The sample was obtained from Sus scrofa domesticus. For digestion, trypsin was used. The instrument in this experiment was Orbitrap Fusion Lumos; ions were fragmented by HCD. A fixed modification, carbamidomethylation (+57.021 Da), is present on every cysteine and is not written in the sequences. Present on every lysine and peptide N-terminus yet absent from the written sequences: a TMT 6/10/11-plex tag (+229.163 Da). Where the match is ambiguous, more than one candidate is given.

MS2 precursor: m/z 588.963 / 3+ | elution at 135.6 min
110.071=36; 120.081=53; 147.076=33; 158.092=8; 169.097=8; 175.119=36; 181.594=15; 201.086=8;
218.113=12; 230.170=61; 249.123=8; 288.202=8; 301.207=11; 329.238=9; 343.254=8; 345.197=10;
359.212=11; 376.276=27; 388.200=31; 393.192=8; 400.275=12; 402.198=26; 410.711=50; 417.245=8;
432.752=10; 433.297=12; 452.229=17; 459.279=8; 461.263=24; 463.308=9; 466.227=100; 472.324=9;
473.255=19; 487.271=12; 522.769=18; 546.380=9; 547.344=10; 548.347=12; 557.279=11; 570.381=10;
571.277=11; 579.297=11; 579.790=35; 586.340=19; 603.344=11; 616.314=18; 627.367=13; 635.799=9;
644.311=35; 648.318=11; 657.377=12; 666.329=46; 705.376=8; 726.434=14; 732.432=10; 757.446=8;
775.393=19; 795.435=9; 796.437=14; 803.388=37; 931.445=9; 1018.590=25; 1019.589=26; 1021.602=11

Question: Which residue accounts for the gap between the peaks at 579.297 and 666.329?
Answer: Taking the difference yields 87.032, in agreement with serine (S), residue mass 87.032.

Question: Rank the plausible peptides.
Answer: DFSSHQLNEFLAQ
Assignment confidence: 0.99

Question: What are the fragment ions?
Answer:
147.076 y(1)
218.113 y(2)
345.197 b(1)
579.297 b(3)
666.329 b(4)
803.388 b(5)
402.198 b(5)++
931.445 b(6)
466.227 b(6)++
522.769 b(7)++
579.790 b(8)++
644.311 b(9)++
201.086 y(2)-NH3
648.318 b(4)-H2O
393.192 b(5)-H2O++
571.277 b(8)-NH3++
635.799 b(9)-NH3++
775.393 a(5)
110.071 imm. H
120.081 imm. F
230.170 tag ion